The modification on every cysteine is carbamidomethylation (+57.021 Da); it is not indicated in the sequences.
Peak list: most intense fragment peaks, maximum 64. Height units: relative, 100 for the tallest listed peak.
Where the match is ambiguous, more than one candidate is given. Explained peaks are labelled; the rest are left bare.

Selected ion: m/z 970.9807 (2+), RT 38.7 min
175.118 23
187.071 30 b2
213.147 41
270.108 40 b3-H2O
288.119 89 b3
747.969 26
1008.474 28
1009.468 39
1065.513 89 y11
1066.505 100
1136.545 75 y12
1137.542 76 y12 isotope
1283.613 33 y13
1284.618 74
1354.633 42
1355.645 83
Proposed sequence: GETLSVAFAGPGQHQDAGAK - probable, 90%
Elemental formula: C83H129N25O29
Precursor error: +4.1 ppm
Share of listed intensity explained: 49%
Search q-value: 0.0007
Stretches of unproven order: G1-E2, L4-A7, G10-K20

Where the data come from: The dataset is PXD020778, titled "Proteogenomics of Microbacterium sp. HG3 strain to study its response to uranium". Source species: Microbacterium sp. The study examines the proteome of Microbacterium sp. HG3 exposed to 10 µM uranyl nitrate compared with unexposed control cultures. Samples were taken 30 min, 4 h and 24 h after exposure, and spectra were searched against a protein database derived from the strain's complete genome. Experimental condition: strain: HG3. Digestion was done with trypsin. Run on Q Exactive HF.